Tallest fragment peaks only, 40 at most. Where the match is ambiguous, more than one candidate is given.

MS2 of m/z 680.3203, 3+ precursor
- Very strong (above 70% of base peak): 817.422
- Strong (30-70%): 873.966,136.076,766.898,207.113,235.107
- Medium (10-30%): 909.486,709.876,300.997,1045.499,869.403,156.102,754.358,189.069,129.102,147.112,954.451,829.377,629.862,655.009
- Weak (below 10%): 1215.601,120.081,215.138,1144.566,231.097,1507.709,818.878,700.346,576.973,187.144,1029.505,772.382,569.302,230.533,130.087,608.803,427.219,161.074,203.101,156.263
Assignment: MGLTEYEAVK(+72.02)EM(+15.99)HDGIK (high, 85%)
Mods: lactylation on K10 and oxidation on M12
Calculated monoisotopic mass: 2037.9387 Da
Share of listed intensity explained: 30%
Backbone bonds with an ion: 10 of 16
Protein match: arginine kinase (LOC113213340, A0A9C6WRU5)
Protein positions: 359-375
Precursor neutral mass: 2037.939 Da
Peak assignments: 136.08 [imm Y]; 1045.50 [y8]; 869.40 [y14(2+)]; 754.36 [y12(2+)]; 189.07 [b2]; 129.10 [y1-H2O]; 147.11 [y1]; 954.45 [y16(2+)]; 1215.60 [y10]; 1144.57 [y9]; 1507.71 [y12]; 818.88 [y13(2+)]; 569.30 [y5]; 130.09 [y1-NH3]; 161.07 [a2]

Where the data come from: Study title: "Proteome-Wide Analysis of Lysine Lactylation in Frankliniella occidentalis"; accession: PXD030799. Organism(s): Frankliniella sp. BIOUG14947-G11. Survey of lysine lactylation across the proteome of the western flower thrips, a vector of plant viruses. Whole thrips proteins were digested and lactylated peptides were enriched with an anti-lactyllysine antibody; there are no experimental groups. Experimental condition: material: whole insect; extract: anti-lactyllysine immunoaffinity enrichment. Proteolysis: trypsin. The instrument was Q Exactive HF, and the fragmentation method was HCD.